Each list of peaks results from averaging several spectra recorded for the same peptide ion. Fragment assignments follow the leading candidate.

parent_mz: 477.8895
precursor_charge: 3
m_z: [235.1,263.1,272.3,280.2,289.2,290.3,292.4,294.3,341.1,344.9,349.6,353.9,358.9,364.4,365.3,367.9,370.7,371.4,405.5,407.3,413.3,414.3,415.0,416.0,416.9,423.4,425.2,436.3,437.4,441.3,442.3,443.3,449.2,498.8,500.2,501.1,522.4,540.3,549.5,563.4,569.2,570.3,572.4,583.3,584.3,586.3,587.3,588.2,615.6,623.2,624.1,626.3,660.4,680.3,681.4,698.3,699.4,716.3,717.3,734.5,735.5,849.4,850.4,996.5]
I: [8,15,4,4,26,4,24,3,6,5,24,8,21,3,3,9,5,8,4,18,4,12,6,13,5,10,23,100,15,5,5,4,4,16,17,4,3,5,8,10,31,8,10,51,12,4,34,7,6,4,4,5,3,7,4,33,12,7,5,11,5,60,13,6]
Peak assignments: 289.2 y2; 292.4 y4++; 294.3 b5++; 349.6 y5++; 358.9 b6-H2O++; 367.9 b6++; 414.3 y6-H2O++; 423.4 y6++; 425.2 b7++; 436.3 y3; 437.4 y3 iso1; 498.8 b8++; 500.2 b4; 501.1 b4 iso1; 563.4 b9-H2O++; 572.4 b9++; 583.3 y4; 584.3 y4 iso1; 587.3 b5; 588.2 b5 iso1; 680.3 y5-H2O; 681.4 y5-H2O iso1; 698.3 y5; 699.4 y5 iso1; 734.5 b6; 735.5 b6 iso1; 849.4 b7; 850.4 b7 iso1; 996.5 b8
Sequences that fit:
* IEQESFDFFNR	confident
Species: Escherichia coli
Order not fixed by the main ion series: I1-E4, N10-R11

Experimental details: The biological material was derived from Escherichia coli. Fragmentation was carried out by CID. Fragment tolerance: 0.5 m/z.